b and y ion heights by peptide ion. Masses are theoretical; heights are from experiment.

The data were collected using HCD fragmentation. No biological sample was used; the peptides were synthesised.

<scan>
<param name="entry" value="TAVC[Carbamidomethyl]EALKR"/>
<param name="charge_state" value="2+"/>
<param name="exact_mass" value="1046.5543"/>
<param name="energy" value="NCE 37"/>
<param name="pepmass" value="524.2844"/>
<mz>173.09 175.12 272.16 303.21 308.69 388.71 416.30 438.24 473.76 487.34 616.38 776.41 875.48 946.51</mz>
<intensity>71 41 6 7 1 35 8 17 9 33 42 100 50 7</intensity>
<assignment>"b2" "y1" "b3" "y2" "y5(2+)" "y6(2+)" "y3" "y7(2+)" "y8(2+)" "y4" "y5" "y6" "y7" "y8"</assignment>
</scan>

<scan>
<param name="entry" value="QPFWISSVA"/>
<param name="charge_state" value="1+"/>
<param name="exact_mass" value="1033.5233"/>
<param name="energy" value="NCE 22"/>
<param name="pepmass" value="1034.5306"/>
<mz>559.27 662.35 672.35 759.38 846.41 945.48</mz>
<intensity>22 13 61 22 22 100</intensity>
<assignment>"b4" "y6" "b5" "b6" "b7" "b8"</assignment>
</scan>

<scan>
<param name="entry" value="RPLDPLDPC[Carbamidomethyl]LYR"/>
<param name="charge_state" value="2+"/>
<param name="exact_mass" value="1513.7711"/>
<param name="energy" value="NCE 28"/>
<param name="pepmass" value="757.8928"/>
<mz>175.12 254.16 482.27 708.35 807.44 1033.51 1340.67 1358.68</mz>
<intensity>4 1 53 100 75 35 2 3</intensity>
<assignment>"y1" "b2" "b4" "y5" "b7" "y8" "b11" "y11"</assignment>
</scan>

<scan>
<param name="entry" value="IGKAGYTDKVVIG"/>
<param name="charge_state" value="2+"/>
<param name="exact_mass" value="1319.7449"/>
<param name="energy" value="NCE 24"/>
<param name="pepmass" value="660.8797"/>
<mz>171.11 189.12 288.19 299.21 370.24 427.27 467.75 515.36 517.29 566.82 575.83 590.33 604.34 623.36 630.38 691.38 731.43 806.40 894.49 934.50 951.51 1022.55 1033.57 1132.64</mz>
<intensity>1 19 5 7 10 3 3 2 19 93 9 8 8 100 2 2 4 3 2 3 6 7 8 16</intensity>
<assignment>"b2" "y2" "y3" "b3" "b4" "b5" "b9(2+)" "y5" "b10(2+)" "b11(2+)" "y11(2+)" "b6" "y12(2+)" "b12(2+)" "y6" "b7" "y7" "b8" "y8" "b9" "y9" "y10" "b10" "b11"</assignment>
</scan>

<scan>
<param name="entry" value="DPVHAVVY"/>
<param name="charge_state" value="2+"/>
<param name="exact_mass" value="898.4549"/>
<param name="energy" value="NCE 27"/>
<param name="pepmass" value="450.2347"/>
<mz>182.08 260.63 281.15 310.16 359.70 449.21 520.25 619.32 718.39</mz>
<intensity>100 1 20 6 5 11 41 99 50</intensity>
<assignment>"y1" "b5(2+)" "y2" "b6(2+)" "b7(2+)" "b4" "b5" "b6" "b7"</assignment>
</scan>

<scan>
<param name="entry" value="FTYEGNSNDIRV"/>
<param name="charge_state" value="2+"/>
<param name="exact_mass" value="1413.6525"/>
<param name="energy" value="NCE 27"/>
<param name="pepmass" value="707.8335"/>
<mz>249.12 274.19 387.27 412.19 502.30 541.23 583.78 616.34 634.30 649.29 703.37 712.29 799.33 817.42 874.44 1003.48 1028.40 1166.54 1267.59</mz>
<intensity>31 14 25 5 4 9 32 8 8 4 21 2 2 16 100 62 5 57 7</intensity>
<assignment>"b2" "y2" "y3" "b3" "y4" "b4" "y10(2+)" "y5" "y11(2+)" "b11(2+)" "y6" "b6" "b7" "y7" "y8" "y9" "b9" "y10" "y11"</assignment>
</scan>

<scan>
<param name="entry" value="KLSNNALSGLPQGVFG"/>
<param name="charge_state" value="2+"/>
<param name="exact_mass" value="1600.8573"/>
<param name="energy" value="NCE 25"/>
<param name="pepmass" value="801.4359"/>
<mz>223.11 242.19 322.18 379.20 499.79 507.26 548.31 557.30 604.31 612.34 628.34 640.85 690.39 717.39 741.43 763.92 774.41 828.46 861.45 885.48 974.53 998.56 1095.62 1223.67 1280.70 1379.76</mz>
<intensity>32 1 2 2 2 2 2 1 81 6 5 53 38 2 18 9 3 7 5 5 2 100 1 6 5 8</intensity>
<assignment>"y2" "b2" "y3" "y4" "b10(2+)" "y5" "b11(2+)" "b5" "y6" "b12(2+)" "b6" "b13(2+)" "b14(2+)" "y7" "b7" "b15(2+)" "y8" "b8" "y9" "b9" "y10" "b10" "b11" "b12" "b13" "b14"</assignment>
</scan>

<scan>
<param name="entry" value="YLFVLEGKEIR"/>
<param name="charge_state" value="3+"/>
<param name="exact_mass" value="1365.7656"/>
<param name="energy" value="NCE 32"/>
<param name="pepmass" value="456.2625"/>
<mz>175.12 277.15 288.20 301.68 366.21 417.25 422.75 424.22 472.28 545.34 545.82 602.36 731.40 844.49 943.56 1090.63</mz>
<intensity>17 22 15 13 12 16 60 3 35 7 49 86 74 100 16 1</intensity>
<assignment>"y1" "b2" "y2" "y5(2+)" "y6(2+)" "y3" "y7(2+)" "b3" "y8(2+)" "y4" "y9(2+)" "y5" "y6" "y7" "y8" "y9"</assignment>
</scan>